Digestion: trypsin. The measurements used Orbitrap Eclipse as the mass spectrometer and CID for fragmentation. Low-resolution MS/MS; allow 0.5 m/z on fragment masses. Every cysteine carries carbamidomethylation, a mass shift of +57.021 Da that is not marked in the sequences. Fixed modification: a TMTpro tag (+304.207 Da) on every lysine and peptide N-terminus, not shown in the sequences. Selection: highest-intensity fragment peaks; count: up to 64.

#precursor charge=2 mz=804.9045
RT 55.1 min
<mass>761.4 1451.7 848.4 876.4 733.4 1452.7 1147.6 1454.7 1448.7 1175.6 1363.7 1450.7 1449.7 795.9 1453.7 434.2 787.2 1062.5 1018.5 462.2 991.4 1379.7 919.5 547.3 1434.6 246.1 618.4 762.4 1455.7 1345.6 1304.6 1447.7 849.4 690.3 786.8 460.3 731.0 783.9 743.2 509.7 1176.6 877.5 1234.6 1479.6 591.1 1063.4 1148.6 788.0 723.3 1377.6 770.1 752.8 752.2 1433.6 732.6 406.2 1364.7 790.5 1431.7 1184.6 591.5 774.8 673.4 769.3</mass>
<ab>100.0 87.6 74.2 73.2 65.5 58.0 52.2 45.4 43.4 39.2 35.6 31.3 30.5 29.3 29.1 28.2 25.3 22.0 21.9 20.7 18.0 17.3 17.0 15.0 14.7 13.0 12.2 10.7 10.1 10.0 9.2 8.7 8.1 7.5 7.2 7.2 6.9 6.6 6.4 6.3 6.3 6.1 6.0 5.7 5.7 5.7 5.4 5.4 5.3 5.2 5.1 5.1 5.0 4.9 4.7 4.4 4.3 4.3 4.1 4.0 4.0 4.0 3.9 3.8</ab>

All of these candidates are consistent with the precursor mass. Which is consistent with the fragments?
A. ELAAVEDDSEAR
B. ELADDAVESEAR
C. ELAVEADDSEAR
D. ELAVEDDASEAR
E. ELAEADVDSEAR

B = ELADDAVESEAR.

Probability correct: 99%
Labelled peaks: y7 at 761.4 | b5 at 848.4 | y8 at 876.4 | b4 at 733.4 | b8 at 1147.6 | y11 at 1175.6 | b10 at 1363.7 | precursor-H2O++ at 795.9 | b1 at 434.2 | y10 at 1062.5 | b7 at 1018.5 | y4 at 462.2 | y9 at 991.4 | b6 at 919.5 | b2 at 547.3 | b11 at 1434.6 | y2 at 246.1 | b3 at 618.4 | y7 M+1 at 762.4 | b10-H2O at 1345.6 | b5 M+1 at 849.4 | y6 at 690.3 | y11 M+1 at 1176.6 | y8 M+1 at 877.5 | b9 at 1234.6 | y10 M+1 at 1063.4 | b8 M+1 at 1148.6 | a1 at 406.2 | b10 M+1 at 1364.7